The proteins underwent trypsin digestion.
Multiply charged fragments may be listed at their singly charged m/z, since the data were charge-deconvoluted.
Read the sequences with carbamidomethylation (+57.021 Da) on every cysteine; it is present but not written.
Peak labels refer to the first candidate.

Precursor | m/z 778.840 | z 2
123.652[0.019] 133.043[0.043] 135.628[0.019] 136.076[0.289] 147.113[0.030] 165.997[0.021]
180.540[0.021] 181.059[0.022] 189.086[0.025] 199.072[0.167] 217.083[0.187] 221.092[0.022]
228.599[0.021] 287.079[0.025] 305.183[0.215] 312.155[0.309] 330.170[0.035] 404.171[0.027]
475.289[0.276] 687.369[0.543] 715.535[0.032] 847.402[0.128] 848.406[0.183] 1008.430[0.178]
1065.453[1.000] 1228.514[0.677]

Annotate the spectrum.
y1	147.113
y3	305.183
y5	475.289
y7	687.369
y8	847.402
b2	217.083
b3	330.170
b2-H2O	199.072
b3-H2O	312.155
a2	189.086
int(YG)	221.092
Imm-C(cam)	133.043
Imm-Y	136.076

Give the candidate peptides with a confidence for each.
1. ESIYGCCPDGLSAK | 0.99

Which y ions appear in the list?
y1, y3, y5, y7 and y8.

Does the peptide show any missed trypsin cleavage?
None.

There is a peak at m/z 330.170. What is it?
The peak at m/z 330.170 is b3: the first 3 residues (ESI), charge 1+.

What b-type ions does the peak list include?
b2 and b3.